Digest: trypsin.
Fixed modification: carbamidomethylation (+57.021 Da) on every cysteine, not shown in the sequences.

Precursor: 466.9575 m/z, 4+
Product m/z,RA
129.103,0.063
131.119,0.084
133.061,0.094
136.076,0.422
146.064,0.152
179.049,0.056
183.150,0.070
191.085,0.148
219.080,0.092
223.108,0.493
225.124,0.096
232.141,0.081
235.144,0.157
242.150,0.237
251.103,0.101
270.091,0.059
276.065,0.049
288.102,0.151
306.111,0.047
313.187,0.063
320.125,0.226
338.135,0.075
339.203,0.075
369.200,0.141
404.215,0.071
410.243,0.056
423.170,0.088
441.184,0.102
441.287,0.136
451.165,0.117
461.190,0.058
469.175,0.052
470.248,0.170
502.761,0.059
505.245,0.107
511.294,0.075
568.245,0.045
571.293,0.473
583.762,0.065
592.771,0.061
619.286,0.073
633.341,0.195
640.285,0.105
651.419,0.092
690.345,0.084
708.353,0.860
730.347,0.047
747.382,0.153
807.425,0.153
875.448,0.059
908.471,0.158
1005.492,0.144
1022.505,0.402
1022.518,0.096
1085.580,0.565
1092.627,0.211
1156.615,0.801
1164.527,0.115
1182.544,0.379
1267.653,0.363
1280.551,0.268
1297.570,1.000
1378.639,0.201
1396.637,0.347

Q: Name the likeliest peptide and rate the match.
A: MSSYVN(deam)CNTVHTTHGR
Assignment confidence: 95%

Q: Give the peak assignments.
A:
232.141: y2
369.200: y3
470.248: y4
571.293: y5
708.353: y6
807.425: y7
404.215: y7 2+
908.471: y8
1022.518: y9
1182.544: y10
1297.570: y11
1396.637: y12
219.080: b2
306.111: b3
469.175: b4
568.245: b5
690.345: y6-H2O
1005.492: y9-NH3
502.761: y9-H2O 2+
1164.527: y10-H2O
1280.551: y11-NH3
640.285: y11-H2O 2+
1378.639: y12-H2O
288.102: b3-H2O
451.165: b4-H2O
191.085: a2
441.184: a4
223.108: internal-SY-CO
251.103: internal-SY
276.065: internal-N(deam)C
320.125: internal-SSY-H2O
338.135: internal-SSY
136.076: immonium Y

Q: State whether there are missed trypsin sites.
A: The peptide contains none.